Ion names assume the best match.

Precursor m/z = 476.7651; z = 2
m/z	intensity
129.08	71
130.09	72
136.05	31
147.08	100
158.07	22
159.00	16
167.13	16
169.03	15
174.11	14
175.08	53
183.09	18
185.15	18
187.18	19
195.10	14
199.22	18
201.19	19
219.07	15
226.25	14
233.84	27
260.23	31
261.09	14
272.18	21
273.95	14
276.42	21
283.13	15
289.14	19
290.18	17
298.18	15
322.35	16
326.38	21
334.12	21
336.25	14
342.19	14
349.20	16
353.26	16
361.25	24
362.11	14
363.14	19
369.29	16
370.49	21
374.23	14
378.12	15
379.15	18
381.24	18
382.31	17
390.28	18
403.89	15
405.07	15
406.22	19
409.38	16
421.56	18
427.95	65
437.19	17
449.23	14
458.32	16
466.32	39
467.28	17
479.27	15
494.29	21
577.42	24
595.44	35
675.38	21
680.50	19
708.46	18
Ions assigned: y1 +K (147.08); y2 +L (260.23); y3 +T (361.25); b2 +KP (226.25); y1-H2O (129.08); b5-H3PO4 (494.29); b6-H3PO4 (595.44); b6-H2O (675.38); b7-H3PO4 (708.46); prec-H3PO4++ (427.95)
Peptide call: KPAS[Phospho]KTLK
Assignment confidence: 0.50
Alternatives: KS[Phospho]IAVNIK (0.05)

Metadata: Taxonomy: Mus musculus. Acquired on Orbitrap Fusion Lumos. Fragment m/z values are accurate only to about 0.5.